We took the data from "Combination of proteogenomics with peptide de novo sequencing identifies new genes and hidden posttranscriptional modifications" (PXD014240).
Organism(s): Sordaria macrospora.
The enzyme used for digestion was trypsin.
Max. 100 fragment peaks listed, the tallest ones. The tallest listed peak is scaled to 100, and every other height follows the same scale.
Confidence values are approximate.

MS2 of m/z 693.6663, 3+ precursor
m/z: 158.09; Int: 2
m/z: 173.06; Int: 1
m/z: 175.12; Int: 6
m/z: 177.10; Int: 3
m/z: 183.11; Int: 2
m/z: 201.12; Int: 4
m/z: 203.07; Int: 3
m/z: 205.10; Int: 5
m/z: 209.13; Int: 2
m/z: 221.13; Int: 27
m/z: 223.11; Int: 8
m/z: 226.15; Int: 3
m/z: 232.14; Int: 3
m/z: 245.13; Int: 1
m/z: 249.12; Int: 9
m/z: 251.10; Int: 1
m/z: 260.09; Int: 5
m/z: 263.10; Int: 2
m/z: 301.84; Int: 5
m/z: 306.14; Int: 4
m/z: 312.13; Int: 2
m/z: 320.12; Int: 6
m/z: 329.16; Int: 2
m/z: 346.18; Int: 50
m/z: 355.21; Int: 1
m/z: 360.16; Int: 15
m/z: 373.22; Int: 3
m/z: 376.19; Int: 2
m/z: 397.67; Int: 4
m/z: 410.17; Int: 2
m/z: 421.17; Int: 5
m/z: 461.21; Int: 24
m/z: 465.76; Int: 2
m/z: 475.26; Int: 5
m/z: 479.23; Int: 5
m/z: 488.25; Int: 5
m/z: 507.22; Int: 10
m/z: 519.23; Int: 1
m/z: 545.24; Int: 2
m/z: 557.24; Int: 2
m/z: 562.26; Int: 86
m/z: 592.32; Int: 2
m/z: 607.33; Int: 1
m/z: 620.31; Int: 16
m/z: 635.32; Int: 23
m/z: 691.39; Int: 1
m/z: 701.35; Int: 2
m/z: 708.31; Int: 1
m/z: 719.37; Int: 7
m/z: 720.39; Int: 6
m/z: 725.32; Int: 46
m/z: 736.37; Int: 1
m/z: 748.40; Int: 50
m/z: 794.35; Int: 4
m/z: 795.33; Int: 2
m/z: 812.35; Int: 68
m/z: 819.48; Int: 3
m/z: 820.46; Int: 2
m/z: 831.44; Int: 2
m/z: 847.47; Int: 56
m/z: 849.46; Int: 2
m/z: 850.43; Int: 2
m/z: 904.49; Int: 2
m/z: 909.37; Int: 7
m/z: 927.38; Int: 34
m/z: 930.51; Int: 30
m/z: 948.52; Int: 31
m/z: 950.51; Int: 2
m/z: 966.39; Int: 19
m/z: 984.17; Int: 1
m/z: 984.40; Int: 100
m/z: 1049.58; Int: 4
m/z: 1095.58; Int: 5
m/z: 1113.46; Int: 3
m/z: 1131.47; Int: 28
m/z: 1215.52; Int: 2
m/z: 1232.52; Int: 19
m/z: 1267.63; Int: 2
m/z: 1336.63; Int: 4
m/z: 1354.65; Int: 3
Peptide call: KPFDFLVTFGDSYTDNGR - 99%
Modifications: none; Monoisotopic mass: 2077.9745 Da; Matched intensity: 93%; Bond coverage: 16 of 17; Protein: Carbohydrate esterase family 16 protein (SMACR_00985, A0A8S8ZHI1); Protein positions: 25-42; Neutral mass: 2077.977 Da; Residues the ladder does not order: K1-P2
Peak assignments: 158.09 y1-NH3 | 173.06 int(GD) | 175.12 y1 | 177.10 int(FG-CO) | 183.11 int(VT-H2O) | 201.12 int(VT) | 203.07 int(DS) | 205.10 int(FG) | 209.13 b2-NH3 | 221.13 int(TF-CO) | 223.11 int(SY-CO) | 226.15 b2 | 232.14 y2 | 245.13 int(PF) | 249.12 int(TF) | 251.10 int(SY) | 260.09 int(GDS) | 263.10 int(FD) | 306.14 int(TFG) | 320.12 int(FGD) | 329.16 y3-NH3 | 346.18 y3 | 355.21 b3-H2O | 360.16 int(PFD) | 373.22 b3 | 376.19 int(DFL) | 397.67 y7-H2O++ | 410.17 int(FDF) | 421.17 int(TFGD) | 461.21 y4 | 465.76 b8-H2O++ | 488.25 b4 | 507.22 int(PFDF) | 557.24 y10-H2O++ | 562.26 y5 | 607.33 a5 | 620.31 int(PFDFL) | 635.32 b5 | 719.37 int(PFDFLV) | 725.32 y6 | 748.40 b6 | 794.35 y7-H2O | 812.35 y7 | 819.48 a7 | 847.47 b7 | 909.37 y8-H2O | 927.38 y8 | 930.51 b8-H2O | 948.52 b8 | 966.39 y9-H2O | 984.40 y9 | 1095.58 b9 | 1113.46 y10-H2O | 1131.47 y10 | 1232.52 y11 | 1267.63 b11